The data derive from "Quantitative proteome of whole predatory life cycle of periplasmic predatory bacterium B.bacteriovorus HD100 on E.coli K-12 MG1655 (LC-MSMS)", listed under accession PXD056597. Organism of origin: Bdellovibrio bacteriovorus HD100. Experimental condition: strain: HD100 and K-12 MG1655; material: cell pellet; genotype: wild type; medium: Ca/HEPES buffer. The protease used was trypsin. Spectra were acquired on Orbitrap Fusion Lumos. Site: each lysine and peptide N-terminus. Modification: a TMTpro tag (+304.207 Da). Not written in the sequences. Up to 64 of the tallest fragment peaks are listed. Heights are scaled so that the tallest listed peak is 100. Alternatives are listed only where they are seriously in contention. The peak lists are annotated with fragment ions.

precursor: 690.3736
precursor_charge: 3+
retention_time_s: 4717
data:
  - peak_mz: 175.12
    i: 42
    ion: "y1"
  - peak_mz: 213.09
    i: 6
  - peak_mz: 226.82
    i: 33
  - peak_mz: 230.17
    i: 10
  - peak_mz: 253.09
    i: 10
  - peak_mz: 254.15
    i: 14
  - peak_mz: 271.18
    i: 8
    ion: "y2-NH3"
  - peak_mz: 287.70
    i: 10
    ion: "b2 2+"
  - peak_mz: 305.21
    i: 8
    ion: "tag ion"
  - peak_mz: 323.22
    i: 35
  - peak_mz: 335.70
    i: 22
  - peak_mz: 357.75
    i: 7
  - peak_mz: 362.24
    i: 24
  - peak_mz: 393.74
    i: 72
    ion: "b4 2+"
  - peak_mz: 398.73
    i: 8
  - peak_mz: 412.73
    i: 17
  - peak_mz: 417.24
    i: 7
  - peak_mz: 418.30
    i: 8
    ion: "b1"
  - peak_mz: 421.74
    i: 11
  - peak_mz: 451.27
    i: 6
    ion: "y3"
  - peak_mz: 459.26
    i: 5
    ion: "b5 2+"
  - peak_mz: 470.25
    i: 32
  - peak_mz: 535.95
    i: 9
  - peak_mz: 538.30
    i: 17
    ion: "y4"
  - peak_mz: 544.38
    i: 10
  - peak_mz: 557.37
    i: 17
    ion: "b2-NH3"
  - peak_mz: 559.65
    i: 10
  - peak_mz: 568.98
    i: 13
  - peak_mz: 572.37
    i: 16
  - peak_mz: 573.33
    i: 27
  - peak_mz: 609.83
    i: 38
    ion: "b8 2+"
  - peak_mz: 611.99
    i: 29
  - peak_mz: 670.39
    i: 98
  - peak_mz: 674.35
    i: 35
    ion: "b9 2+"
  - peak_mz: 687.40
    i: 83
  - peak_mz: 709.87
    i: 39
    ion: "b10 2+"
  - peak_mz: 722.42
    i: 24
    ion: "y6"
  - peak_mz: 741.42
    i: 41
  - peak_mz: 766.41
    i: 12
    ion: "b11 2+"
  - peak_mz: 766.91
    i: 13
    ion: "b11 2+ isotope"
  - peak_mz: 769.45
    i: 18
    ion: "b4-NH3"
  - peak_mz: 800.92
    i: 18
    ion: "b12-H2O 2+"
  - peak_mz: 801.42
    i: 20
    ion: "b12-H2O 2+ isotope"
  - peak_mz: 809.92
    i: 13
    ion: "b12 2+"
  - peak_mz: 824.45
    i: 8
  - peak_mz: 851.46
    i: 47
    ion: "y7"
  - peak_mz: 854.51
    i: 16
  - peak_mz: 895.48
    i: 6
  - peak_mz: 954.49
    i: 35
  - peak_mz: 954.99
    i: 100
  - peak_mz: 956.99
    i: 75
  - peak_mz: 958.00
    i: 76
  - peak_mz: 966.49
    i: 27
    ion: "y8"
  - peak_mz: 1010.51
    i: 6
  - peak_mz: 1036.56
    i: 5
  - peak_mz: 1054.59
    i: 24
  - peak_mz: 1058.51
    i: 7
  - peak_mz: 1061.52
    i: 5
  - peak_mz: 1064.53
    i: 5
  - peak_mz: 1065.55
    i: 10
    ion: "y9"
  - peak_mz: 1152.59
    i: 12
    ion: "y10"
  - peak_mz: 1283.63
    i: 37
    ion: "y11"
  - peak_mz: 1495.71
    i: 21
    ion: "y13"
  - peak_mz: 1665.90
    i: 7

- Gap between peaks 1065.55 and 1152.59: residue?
  The gap amounts to 87.04; the matching residue is serine (S) at residue mass 87.03.

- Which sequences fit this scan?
  * LRPDMSVDEAISYIR [almost certain]

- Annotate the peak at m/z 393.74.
  You are looking at b4 2+ at m/z 393.74, which corresponds to the first 4 residues (LRPD), charge 2+.

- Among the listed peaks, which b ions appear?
  b1, b2, b4, b5, b8, b9, b10, b11 and b12.